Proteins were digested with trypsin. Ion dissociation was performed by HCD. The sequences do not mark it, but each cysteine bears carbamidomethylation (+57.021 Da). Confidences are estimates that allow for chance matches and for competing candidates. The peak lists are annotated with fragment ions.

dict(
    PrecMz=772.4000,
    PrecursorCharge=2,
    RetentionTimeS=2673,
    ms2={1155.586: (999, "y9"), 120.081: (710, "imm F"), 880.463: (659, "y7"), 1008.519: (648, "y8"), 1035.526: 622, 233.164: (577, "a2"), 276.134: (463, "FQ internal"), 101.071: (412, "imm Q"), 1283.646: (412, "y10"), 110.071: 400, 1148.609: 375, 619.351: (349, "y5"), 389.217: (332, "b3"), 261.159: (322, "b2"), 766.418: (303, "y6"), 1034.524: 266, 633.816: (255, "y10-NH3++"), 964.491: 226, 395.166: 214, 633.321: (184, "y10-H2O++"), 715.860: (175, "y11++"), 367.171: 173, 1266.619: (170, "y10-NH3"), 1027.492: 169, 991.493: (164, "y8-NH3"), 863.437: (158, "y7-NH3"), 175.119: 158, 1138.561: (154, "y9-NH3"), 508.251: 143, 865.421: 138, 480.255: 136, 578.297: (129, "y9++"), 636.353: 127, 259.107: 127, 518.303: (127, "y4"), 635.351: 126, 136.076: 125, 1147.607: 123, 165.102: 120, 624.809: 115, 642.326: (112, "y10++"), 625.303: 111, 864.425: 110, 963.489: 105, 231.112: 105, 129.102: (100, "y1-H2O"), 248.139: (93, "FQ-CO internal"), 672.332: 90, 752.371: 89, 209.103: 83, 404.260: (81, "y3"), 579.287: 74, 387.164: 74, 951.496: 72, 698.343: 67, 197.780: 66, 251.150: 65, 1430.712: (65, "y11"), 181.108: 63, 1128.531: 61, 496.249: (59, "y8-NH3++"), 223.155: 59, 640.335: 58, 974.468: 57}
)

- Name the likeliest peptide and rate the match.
  IFQFQNFTNTRK
Estimated probability: 0.99
Lower-ranked matches: none in contention
Further peaks fit a co-eluting peptide: GEAHLAVNDFELAR/2 at m/z 771.39, with 175.119 = y1; 395.166 = b4; 508.251 = b5; 579.287 = b6; 635.351 = y5; 963.489 = y8; 1034.524 = y9; 1147.607 = y10